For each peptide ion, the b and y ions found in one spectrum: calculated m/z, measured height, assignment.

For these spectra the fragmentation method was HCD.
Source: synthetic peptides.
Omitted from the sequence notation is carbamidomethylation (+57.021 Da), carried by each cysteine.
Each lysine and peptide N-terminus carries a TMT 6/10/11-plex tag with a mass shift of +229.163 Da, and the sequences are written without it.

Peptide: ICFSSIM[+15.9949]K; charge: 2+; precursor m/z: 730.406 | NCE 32
* (1117.558; 0.30) y7
* (1084.537; 0.10) b7
* (957.528; 0.10) y6
* (937.501; 0.40) b6
* (824.417; 0.40) b5
* (810.459; 0.14) y5
* (737.385; 0.29) b4
* (650.353; 0.24) b3
* (636.395; 0.08) y3
* (523.311; 0.17) y2
* (503.285; 0.64) b2
* (376.276; 0.58) y1
* (343.254; 1.00) b1

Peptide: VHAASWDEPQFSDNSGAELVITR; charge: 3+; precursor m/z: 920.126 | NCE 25
* (1633.818; 0.17) y15
* (1408.707; 0.33) y13
* (1350.664; 0.08) b10
* (1261.638; 0.50) y12
* (1174.606; 0.25) y11
* (1125.553; 1.00) b8
* (1079.487; 0.08) b18(2+)
* (1059.579; 0.25) y10
* (996.510; 0.33) b7
* (950.937; 0.08) b15(2+)
* (945.536; 0.25) y9
* (907.421; 0.08) b14(2+)
* (881.483; 0.08) b6
* (858.504; 0.33) y8
* (850.399; 0.17) b13(2+)
* (817.413; 0.83) y15(2+)
* (749.370; 0.25) b11(2+)
* (730.446; 0.17) y6
* (695.404; 0.17) b5
* (675.836; 0.58) b10(2+)
* (611.806; 0.17) b9(2+)
* (608.372; 0.17) b4
* (601.403; 0.08) y5
* (563.280; 0.58) b8(2+)
* (498.759; 0.42) b7(2+)
* (488.319; 0.17) y4
* (389.251; 0.33) y3
* (276.167; 0.17) y2

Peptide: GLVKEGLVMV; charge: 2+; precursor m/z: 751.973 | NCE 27
* (1254.819; 0.02) b8
* (1155.750; 0.01) b7
* (1103.670; 0.02) y8
* (1004.601; 0.03) y7
* (856.602; 0.01) b4
* (693.433; 0.75) b9(2+)
* (627.913; 1.00) b8(2+)
* (578.379; 0.37) b7(2+)
* (521.837; 0.04) b6(2+)
* (499.344; 0.05) b3
* (493.326; 0.17) b5(2+)
* (400.276; 0.04) b2
* (287.192; 0.02) b1
* (249.127; 0.04) y2

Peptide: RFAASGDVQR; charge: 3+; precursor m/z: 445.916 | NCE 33
* (934.494; 0.02) b7
* (803.401; 0.01) y8
* (732.363; 0.03) y7
* (661.326; 0.09) y6
* (581.314; 0.08) b9(2+)
* (574.294; 0.08) y5
* (517.285; 0.14) b8(2+)
* (467.751; 1.00) b7(2+)
* (410.237; 0.03) b6(2+)
* (402.246; 0.27) y3
* (381.727; 0.03) b5(2+)
* (338.211; 0.02) b4(2+)
* (331.167; 0.02) y6(2+)
* (303.178; 0.03) y2
* (302.692; 0.03) b3(2+)
* (267.173; 0.02) b2(2+)
* (193.639; 0.06) b1(2+)
* (175.119; 0.21) y1

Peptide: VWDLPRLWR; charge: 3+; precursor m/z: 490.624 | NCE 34
* (743.429; 0.02) b4
* (648.377; 0.02) b8(2+)
* (630.345; 0.34) b3
* (571.317; 0.03) y8(2+)
* (555.337; 0.01) b7(2+)
* (515.318; 0.02) b2
* (498.795; 0.03) b6(2+)
* (474.282; 0.03) y3
* (420.764; 1.00) y6(2+)
* (364.222; 0.04) y5(2+)
* (361.198; 0.01) y2
* (329.239; 0.04) b1
* (175.119; 0.05) y1

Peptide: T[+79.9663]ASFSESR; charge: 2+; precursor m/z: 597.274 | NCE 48
* (783.363; 0.09) y7
* (712.326; 0.14) y6
* (625.294; 0.08) y5
* (569.253; 0.02) b3
* (482.221; 0.01) b2
* (478.226; 0.12) y4
* (411.184; 0.06) b1
* (391.194; 0.06) y3
* (313.151; 0.03) y5(2+)
* (262.151; 1.00) y2
* (175.119; 0.59) y1

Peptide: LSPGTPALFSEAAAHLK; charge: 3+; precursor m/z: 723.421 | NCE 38
* (1483.847; 0.02) y12
* (1400.762; 0.03) b12
* (1329.725; 0.03) b11
* (1315.757; 0.02) y10
* (1202.673; 0.08) y9
* (1200.683; 0.03) b10
* (1113.651; 0.07) b9
* (1055.605; 0.12) y8
* (968.573; 0.08) y7
* (966.582; 0.37) b8
* (853.498; 0.86) b7
* (839.530; 0.14) y6
* (782.461; 0.03) b6
* (768.493; 0.21) y5
* (697.456; 0.28) y4
* (685.408; 0.95) b5
* (626.419; 0.46) y3
* (584.361; 0.27) b4
* (528.306; 0.02) y8(2+)
* (489.360; 0.97) y2
* (430.286; 0.56) b2
* (420.269; 0.02) y6(2+)
* (384.750; 0.03) y5(2+)
* (376.276; 1.00) y1
* (349.232; 0.03) y4(2+)
* (343.254; 0.34) b1
* (313.713; 0.24) y3(2+)

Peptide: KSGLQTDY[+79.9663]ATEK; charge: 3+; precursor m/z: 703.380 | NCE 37
* (1188.699; 0.03) b7
* (1136.507; 0.11) y7
* (1035.460; 0.11) y6
* (972.624; 0.08) b5
* (920.433; 0.19) y5
* (866.932; 0.05) b11(2+)
* (844.566; 0.10) b4
* (751.886; 0.11) b9(2+)
* (731.482; 0.06) b3
* (716.368; 0.20) b8(2+)
* (677.403; 0.75) y4
* (674.460; 0.04) b2
* (606.366; 0.39) y3
* (594.853; 1.00) b7(2+)
* (587.428; 0.10) b1
* (537.340; 0.16) b6(2+)
* (505.318; 0.26) y2
* (486.816; 0.63) b5(2+)
* (422.786; 0.30) b4(2+)
* (376.276; 0.52) y1
* (366.244; 0.16) b3(2+)
* (337.734; 0.08) b2(2+)
* (294.218; 0.06) b1(2+)

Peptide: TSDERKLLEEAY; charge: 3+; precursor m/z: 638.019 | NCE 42
* (1094.630; 0.03) y7
* (830.470; 0.04) b10(2+)
* (818.421; 0.07) b5
* (791.420; 0.02) y11(2+)
* (765.948; 0.04) b9(2+)
* (701.427; 0.02) b8(2+)
* (690.390; 0.35) y9(2+)
* (662.319; 0.09) b4
* (644.885; 0.02) b7(2+)
* (625.869; 0.06) y8(2+)
* (588.343; 0.01) b6(2+)
* (533.277; 1.00) b3
* (418.250; 0.11) b2
* (409.714; 0.04) b5(2+)
* (331.218; 0.10) b1
* (253.118; 0.08) y2
* (182.081; 0.25) y1

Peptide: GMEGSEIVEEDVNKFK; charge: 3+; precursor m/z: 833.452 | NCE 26
* (1504.704; 0.03) b12
* (1466.826; 0.03) y8
* (1405.635; 0.26) b11
* (1337.783; 0.03) y7
* (1290.609; 0.06) b10
* (1161.566; 0.09) b9
* (1106.582; 0.08) y15(2+)
* (1093.713; 0.03) y5
* (1062.040; 0.16) b15(2+)
* (1041.062; 0.07) y14(2+)
* (1032.523; 0.07) b8
* (994.645; 0.10) y4
* (988.506; 0.22) b14(2+)
* (976.541; 0.16) y13(2+)
* (933.455; 0.11) b7
* (904.514; 0.04) y11(2+)
* (880.602; 0.05) y3
* (839.993; 0.11) y10(2+)
* (820.371; 0.15) b6
* (783.451; 0.11) y9(2+)
* (733.916; 0.07) y8(2+)
* (669.395; 0.20) y7(2+)
* (604.874; 0.19) y6(2+)
* (547.360; 1.00) y5(2+)
* (547.275; 0.14) b3
* (523.344; 0.19) y2
* (497.826; 0.10) y4(2+)
* (440.805; 0.06) y3(2+)
* (418.232; 0.04) b2
* (376.276; 0.24) y1
* (287.192; 0.02) b1

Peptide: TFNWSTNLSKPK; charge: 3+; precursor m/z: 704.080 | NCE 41
* (1332.825; 0.08) y8
* (1280.647; 0.08) b9
* (1193.615; 0.07) b8
* (1080.531; 0.20) b7
* (966.488; 0.06) b6
* (917.618; 0.11) y4
* (865.441; 0.07) b5
* (830.586; 0.03) y3
* (819.456; 0.06) b10(2+)
* (778.409; 0.15) b4
* (759.956; 0.04) y9(2+)
* (666.916; 0.05) y8(2+)
* (623.400; 0.05) y7(2+)
* (592.329; 0.38) b3
* (572.876; 0.04) y6(2+)
* (515.855; 0.03) y5(2+)
* (478.286; 0.14) b2
* (473.328; 1.00) y2
* (459.313; 0.10) y4(2+)
* (415.797; 0.05) y3(2+)
* (376.276; 0.37) y1
* (331.218; 0.22) b1

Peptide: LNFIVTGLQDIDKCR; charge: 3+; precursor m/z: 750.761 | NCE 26
* (1558.868; 0.12) b12
* (1330.757; 0.13) b10
* (1163.604; 0.01) y7
* (1087.671; 0.02) b8
* (1038.582; 0.06) b14(2+)
* (1035.545; 0.03) y6
* (974.587; 0.03) b7
* (958.567; 0.04) b13(2+)
* (954.514; 0.20) y14(2+)
* (920.518; 0.02) y5
* (917.566; 0.03) b6
* (897.493; 0.05) y13(2+)
* (823.958; 0.05) y12(2+)
* (816.518; 0.08) b5
* (807.434; 0.03) y4
* (767.416; 0.08) y11(2+)
* (717.882; 0.07) y10(2+)
* (717.450; 0.08) b4
* (692.407; 0.02) y3
* (667.358; 0.06) y9(2+)
* (638.848; 0.02) y8(2+)
* (604.366; 0.04) b3
* (582.306; 0.03) y7(2+)
* (518.276; 0.03) y6(2+)
* (460.763; 0.74) y5(2+)
* (457.297; 0.04) b2
* (404.221; 0.05) y4(2+)
* (346.707; 1.00) y3(2+)
* (343.254; 0.14) b1
* (335.150; 0.02) y2
* (175.119; 0.05) y1